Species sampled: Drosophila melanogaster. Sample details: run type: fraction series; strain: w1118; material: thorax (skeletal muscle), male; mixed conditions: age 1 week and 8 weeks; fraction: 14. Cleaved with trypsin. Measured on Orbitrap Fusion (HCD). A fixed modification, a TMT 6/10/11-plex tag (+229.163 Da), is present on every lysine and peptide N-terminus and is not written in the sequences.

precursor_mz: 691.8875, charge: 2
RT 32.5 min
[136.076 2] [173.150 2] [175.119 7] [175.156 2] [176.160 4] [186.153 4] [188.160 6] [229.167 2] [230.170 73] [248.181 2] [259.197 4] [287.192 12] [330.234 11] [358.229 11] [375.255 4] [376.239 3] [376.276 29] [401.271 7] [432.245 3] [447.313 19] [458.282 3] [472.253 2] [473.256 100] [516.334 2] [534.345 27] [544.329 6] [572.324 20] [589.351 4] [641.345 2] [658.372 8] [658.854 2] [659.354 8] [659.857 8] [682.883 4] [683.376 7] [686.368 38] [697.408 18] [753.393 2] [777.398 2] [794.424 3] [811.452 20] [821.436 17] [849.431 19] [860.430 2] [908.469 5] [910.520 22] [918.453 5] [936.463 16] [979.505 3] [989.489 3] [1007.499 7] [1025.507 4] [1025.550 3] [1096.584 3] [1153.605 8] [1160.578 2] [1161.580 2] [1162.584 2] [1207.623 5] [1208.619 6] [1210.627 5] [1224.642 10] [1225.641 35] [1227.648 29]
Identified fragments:
Y immonium 136.076
intact tag 230.170
a(1) 259.197
b(1) 287.192
a(2) 330.234
b(2) 358.229
y(1) 376.276
y(2) 447.313
b(3) 473.256
y(3)-H2O 516.334
y(3) 534.345
a(4) 544.329
b(4) 572.324
a(5) 658.372
parent-H2O(2+) 682.883
parent-NH3(2+) 683.376
b(5) 686.368
y(4) 697.408
y(5)-NH3 794.424
y(5) 811.452
a(6) 821.436
b(6) 849.431
a(7) 908.469
y(6) 910.520
b(7)-H2O 918.453
b(7) 936.463
a(8) 979.505
b(8)-H2O 989.489
b(8) 1007.499
y(7) 1025.550
y(8) 1096.584
Proposed sequence: GADVNYSAK
Confidence: firm, 99%
Chemical formula: C55[13C]8H101N13[15N]2O19
Calculated mass: 1381.7607 Da
Precursor mass error: -0.2 ppm
Residues the ladder does not order: none